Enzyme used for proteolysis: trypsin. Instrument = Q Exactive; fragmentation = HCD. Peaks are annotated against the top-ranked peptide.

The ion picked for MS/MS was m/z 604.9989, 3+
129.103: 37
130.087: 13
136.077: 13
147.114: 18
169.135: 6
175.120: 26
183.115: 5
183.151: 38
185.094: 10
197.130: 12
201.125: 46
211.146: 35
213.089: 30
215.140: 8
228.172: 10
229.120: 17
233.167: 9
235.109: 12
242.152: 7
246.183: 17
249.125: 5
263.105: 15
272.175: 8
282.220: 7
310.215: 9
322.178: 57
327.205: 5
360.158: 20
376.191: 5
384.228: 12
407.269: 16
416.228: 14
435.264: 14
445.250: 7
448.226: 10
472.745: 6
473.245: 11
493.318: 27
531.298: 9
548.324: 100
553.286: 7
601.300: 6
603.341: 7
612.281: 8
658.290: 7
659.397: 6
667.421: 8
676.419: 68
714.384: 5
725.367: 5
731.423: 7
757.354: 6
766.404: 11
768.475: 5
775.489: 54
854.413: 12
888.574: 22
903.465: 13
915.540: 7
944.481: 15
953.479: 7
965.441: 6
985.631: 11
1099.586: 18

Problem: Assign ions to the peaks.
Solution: 147.114 y1, 246.183 y2, 603.341 y5, 766.404 y6, 903.465 y7, 1099.586 y9, 211.146 b2, 473.245 b4, 714.384 b6, 129.103 y1-H2O, 130.087 y1-NH3, 228.172 y2-H2O, 183.151 a2, 445.250 a4, 136.077 immonium Y

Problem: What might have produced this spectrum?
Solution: LPDFIQPVHYDLEVK 99%